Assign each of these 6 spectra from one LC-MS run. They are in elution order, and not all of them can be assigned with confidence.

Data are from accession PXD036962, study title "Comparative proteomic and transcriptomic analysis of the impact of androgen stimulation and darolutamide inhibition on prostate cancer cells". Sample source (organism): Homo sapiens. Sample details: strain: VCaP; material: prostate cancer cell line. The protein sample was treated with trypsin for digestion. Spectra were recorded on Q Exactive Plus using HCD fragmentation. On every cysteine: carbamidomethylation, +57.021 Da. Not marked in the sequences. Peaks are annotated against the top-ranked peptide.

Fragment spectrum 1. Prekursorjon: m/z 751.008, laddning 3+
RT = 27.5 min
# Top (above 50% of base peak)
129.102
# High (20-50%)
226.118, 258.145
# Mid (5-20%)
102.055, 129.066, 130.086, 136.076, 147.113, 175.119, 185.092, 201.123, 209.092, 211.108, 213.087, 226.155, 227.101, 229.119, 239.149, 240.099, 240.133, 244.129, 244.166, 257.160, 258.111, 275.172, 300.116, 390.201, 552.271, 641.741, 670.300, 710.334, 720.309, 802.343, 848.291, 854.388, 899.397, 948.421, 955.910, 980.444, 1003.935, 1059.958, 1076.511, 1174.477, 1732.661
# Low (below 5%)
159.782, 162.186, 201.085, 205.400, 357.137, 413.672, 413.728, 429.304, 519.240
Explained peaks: 147.113: y1 | 275.172: y2 | 390.201: y3 | 519.240: y4 | 720.309: y6 | 948.421: y8 | 1076.511: y9 | 854.388: y15++ | 1003.935: y18++ | 244.129: b2 | 802.343: b8 | 1174.477: b11 | 129.102: y1-H2O | 130.086: y1-NH3 | 257.160: y2-H2O | 258.145: y2-NH3 | 226.118: b2-H2O | 227.101: b2-NH3 | 300.116: internal PDS | 102.055: immonium E
Interpretation: KDPDSSATNEEKDLNSEDQK picked at isotope +1 0.99

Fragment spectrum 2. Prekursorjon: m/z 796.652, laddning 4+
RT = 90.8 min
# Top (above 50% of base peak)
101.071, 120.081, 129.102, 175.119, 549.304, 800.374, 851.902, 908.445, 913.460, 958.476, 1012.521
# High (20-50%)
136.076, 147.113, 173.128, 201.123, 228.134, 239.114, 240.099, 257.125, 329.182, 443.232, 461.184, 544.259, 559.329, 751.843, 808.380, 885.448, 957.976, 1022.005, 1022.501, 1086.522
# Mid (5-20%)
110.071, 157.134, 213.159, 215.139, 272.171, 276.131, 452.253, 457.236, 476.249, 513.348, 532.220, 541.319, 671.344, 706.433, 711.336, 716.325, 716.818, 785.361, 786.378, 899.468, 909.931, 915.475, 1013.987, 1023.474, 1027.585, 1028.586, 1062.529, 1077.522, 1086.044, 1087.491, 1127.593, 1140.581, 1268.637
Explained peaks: 175.119: y1 | 559.329: y4 | 885.448: y7 | 443.232: y7++ | 1087.491: y9 | 544.259: y9++ | 716.325: y12++ | 751.843: y13++ | 808.380: y14++ | 851.902: y15++ | 908.445: y16++ | 957.976: y17++ | 1022.005: y18++ | 1086.044: y19++ | 671.344: b6 | 800.374: b7 | 913.460: b8 | 457.236: b8++ | 1012.521: b9 | 1140.581: b10 | 1268.637: b11 | 541.319: y4-H2O | 1077.522: y19-NH3++ | 173.128: internal LS-CO | 201.123: internal LS | 213.159: internal LV | 228.134: internal VQ | 257.125: internal QQ | 101.071: immonium Q | 958.476: y17++ 13C | 1022.501: y18++ 13C
Interpretation: KPSETQELVQQVLSLATQDSDNPDLRDR picked at isotope +1 0.90

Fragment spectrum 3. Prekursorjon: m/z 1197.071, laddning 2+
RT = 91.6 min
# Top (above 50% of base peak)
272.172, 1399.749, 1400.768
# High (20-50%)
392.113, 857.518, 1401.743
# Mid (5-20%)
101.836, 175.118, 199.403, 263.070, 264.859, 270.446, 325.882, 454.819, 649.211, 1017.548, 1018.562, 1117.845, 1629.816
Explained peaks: 175.118: y1 | 272.172: y2 | 857.518: y7 | 1017.548: y8 | 1399.749: y11 | 1629.816: y13 | 263.070: b2 | 392.113: b3 | 649.211: b5
Interpretation: M(+15.99)DEQELTEPVWCPYLLVPR picked at isotope +2 0.99

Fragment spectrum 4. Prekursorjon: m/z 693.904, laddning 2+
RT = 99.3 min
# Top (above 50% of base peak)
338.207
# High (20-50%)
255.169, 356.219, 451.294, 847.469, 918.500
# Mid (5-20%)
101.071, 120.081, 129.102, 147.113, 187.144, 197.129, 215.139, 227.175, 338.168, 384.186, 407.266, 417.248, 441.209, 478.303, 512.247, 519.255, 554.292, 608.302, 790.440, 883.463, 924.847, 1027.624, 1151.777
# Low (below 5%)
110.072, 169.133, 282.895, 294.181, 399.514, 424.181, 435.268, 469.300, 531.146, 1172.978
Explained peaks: 147.113: y1 | 294.181: y2 | 407.266: y3 | 478.303: y4 | 790.440: y7 | 847.469: y8 | 918.500: y9 | 255.169: b2 | 356.219: b3 | 469.300: b4 | 129.102: y1-H2O | 338.207: b3-H2O | 451.294: b4-H2O | 227.175: a2 | 187.144: internal IT-CO | 197.129: internal IT-H2O | 215.139: internal IT | 384.186: internal PTNA | 120.081: immonium F
Interpretation: (+27.99)-IITLAGPTNAIFK 0.90

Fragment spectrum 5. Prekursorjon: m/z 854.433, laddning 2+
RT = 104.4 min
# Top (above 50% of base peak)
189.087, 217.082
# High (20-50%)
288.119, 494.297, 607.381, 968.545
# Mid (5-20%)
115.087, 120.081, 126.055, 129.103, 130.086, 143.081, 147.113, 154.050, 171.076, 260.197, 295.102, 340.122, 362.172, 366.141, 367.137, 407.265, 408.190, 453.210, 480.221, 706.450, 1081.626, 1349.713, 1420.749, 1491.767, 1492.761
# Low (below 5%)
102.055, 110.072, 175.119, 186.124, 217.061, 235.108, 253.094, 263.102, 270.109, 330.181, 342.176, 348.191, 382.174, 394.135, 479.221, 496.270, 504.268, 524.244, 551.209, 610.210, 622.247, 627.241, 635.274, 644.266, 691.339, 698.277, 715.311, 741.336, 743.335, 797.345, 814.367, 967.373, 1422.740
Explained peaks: 147.113: y1 | 260.197: y2 | 407.265: y3 | 494.297: y4 | 607.381: y5 | 706.450: y6 | 968.545: y8 | 1081.626: y9 | 1349.713: y12 | 1420.749: y13 | 217.082: b2 | 288.119: b3 | 627.241: b7 | 129.103: y1-H2O | 130.086: y1-NH3 | 270.109: b3-H2O | 610.210: b7-NH3 | 189.087: a2 | 115.087: internal AA-CO | 143.081: internal AA | 235.108: internal SF | 263.102: internal DF | 330.181: internal LSF-H2O | 348.191: internal LSF | 362.172: internal DFV | 382.174: internal N(-17.03)GNL | 102.055: immonium E | 120.081: immonium F
Interpretation: SEAAN(-17.03)GNLDFVLSFLK 0.35; else SEAANGN(-17.03)LDFVLSFLK 0.35
These differ only in where the modification sits.

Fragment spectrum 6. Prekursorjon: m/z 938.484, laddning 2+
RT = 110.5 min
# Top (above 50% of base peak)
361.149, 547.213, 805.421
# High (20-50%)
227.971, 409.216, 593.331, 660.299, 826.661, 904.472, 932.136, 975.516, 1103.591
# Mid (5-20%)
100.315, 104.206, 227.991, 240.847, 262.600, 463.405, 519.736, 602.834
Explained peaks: 409.216: y3 | 805.421: y7 | 904.472: y8 | 975.516: y9 | 1103.591: y10 | 361.149: b3 | 547.213: b5 | 660.299: b6
Interpretation: (+27.99)-QGFGELLQAVPLADSFR 0.90